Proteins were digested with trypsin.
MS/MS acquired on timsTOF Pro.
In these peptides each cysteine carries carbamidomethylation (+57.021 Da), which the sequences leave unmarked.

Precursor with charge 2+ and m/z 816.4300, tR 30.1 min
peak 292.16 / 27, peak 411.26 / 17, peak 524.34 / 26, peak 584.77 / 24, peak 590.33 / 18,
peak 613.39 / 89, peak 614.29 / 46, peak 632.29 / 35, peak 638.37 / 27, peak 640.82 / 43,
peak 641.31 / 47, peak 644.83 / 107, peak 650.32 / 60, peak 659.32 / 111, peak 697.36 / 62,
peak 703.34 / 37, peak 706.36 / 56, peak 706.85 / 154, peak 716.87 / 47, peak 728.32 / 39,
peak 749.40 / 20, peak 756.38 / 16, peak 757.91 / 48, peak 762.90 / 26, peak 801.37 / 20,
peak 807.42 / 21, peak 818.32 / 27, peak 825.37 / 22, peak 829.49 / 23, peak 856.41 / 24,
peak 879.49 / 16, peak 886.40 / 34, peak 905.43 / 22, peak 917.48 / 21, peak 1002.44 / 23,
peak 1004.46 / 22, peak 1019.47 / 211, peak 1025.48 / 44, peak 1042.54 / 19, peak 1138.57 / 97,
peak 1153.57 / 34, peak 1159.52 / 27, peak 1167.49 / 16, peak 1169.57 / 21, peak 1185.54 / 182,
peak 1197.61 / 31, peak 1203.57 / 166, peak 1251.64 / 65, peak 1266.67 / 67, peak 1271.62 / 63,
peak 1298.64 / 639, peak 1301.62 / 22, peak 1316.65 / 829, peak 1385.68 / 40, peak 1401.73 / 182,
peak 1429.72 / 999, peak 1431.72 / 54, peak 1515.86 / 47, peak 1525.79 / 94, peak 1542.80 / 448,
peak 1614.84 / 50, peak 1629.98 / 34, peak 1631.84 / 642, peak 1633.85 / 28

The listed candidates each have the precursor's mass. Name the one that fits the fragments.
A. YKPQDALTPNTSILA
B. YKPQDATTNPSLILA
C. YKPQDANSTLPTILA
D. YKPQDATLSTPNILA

Pick B, YKPQDATTNPSLILA.

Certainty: 0.99
Ion assignments:
ion	m/z
y6	613.39
b2	292.16
b5	632.29
b6	703.34
b8	905.43
b9	1019.47
b11	1203.57
b12	1316.65
b13	1429.72
b14	1542.80
b5-H2O	614.29
b9-NH3	1002.44
b11-H2O	1185.54
b12-H2O	1298.64
b12-NH3++	650.32
b13-H2O++	706.36
b13-NH3++	706.85
b14-NH3	1525.79
b14-H2O++	762.90
a13	1401.73
prec-H2O++	807.42
prec	1631.84
int PSLI	411.26
int PSLIL	524.34